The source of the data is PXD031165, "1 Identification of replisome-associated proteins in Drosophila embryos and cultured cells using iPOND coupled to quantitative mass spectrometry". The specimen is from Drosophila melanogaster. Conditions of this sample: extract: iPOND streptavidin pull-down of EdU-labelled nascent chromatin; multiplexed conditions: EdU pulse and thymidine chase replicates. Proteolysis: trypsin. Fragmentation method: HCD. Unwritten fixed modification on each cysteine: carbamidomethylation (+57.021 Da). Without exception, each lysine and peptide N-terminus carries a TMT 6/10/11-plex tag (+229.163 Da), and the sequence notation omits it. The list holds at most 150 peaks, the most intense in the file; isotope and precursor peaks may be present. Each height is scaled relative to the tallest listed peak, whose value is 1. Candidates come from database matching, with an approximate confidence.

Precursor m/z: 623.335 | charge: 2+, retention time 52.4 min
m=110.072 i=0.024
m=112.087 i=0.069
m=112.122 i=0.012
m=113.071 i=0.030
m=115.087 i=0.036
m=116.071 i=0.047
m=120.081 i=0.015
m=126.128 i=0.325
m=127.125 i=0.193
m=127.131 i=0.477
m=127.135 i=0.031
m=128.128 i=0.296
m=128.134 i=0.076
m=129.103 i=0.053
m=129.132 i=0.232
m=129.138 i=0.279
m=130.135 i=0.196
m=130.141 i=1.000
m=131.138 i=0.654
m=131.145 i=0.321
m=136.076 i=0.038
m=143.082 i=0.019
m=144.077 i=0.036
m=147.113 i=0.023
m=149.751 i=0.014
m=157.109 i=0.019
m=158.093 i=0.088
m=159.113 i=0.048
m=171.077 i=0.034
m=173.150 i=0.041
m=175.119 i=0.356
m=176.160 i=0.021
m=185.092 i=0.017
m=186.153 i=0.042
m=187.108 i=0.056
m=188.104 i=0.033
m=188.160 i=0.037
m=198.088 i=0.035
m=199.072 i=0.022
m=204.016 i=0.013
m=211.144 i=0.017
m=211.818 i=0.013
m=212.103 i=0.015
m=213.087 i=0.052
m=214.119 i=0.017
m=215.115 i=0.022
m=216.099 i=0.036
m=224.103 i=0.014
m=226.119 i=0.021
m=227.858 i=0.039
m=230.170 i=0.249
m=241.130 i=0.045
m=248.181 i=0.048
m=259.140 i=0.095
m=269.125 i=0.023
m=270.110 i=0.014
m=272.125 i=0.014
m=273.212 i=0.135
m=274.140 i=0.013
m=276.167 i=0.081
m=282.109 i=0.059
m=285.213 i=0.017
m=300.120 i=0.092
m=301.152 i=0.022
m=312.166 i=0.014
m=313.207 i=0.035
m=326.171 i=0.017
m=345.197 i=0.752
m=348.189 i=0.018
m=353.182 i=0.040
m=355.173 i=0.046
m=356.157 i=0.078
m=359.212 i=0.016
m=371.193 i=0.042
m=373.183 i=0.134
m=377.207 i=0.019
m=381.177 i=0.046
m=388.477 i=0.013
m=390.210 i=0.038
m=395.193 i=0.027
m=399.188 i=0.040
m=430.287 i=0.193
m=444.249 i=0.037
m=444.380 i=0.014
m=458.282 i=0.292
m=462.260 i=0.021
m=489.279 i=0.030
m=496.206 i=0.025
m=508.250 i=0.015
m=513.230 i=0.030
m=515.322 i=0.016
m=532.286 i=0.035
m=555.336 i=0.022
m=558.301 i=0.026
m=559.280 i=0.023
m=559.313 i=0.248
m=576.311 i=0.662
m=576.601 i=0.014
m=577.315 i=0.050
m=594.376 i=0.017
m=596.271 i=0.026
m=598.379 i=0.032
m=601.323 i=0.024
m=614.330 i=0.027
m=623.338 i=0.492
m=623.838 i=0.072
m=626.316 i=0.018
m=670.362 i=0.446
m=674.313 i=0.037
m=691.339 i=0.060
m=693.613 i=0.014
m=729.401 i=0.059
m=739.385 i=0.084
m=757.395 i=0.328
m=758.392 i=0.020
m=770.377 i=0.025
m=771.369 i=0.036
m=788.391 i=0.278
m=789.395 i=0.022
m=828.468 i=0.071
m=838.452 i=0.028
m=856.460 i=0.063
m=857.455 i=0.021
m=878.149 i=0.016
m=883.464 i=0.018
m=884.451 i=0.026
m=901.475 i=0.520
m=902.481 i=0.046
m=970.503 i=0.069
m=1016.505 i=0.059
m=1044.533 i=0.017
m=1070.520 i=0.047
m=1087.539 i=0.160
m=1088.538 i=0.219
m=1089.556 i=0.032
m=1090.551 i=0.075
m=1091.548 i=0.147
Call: DLPDSVNTR, probability 0.99
PTMs: only the fixed ones | Calculated mass: 1244.6564 Da | Explained intensity: 80% | Cleavages seen: 8 of 8 | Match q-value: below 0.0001 | Species: Drosophila melanogaster | Stretches of unproven order: none
Matched peaks: 130.141 reporter, 345.197 b1+, 576.311 y5+, 131.138 reporter, 901.475 y8+, 623.338 prec++, 127.131 reporter, 670.362 b4+, 175.119 y1+, 757.395 b5+, 126.128 reporter, 131.145 reporter, 128.128 reporter, 458.282 b2+, 129.138 reporter, 788.391 y7+, 230.170 tag ion, 129.132 reporter, 130.135 reporter, 430.287 a2+, 127.125 reporter, 373.183 y3-NH3+, 259.140 y2-NH3+, 300.120 internal PDS, 158.093 y1-NH3+, 739.385 b5-H2O+, 276.167 y2+, 128.134 reporter, 623.838 prec++ isotope, 828.468 a6+, 112.087 Imm-R-NH3, 970.503 b7+, 856.460 b6+, 691.339 y6+, 729.401 a5+, 282.109 internal PDS-H2O, 187.108 internal SV, 213.087 internal PD, 577.315 y5+ isotope, 159.113 internal SV-CO, 902.481 y8+ isotope, 399.188 internal PDSV, 390.210 y3+, 674.313 y6-NH3+, 216.099 internal NT, 771.369 y7-NH3+, 198.088 internal NT-H2O, 188.104 internal NT-CO, 127.135 reporter, 513.230 internal PDSVN, 489.279 y4+, 838.452 b6-H2O+, 614.330 prec-H2O++, 558.301 y5-H2O+, 884.451 y8-NH3+, 770.377 y7-H2O+, 559.280 y5-NH3+, 555.336 b3+, 789.395 y7+ isotope, 301.152 internal SVN, 758.392 b5+ isotope, 157.109 y1-H2O+, 883.464 y8-H2O+, 326.171 internal LPD, 211.144 internal LP, 185.092 internal PD-CO, 214.119 internal VN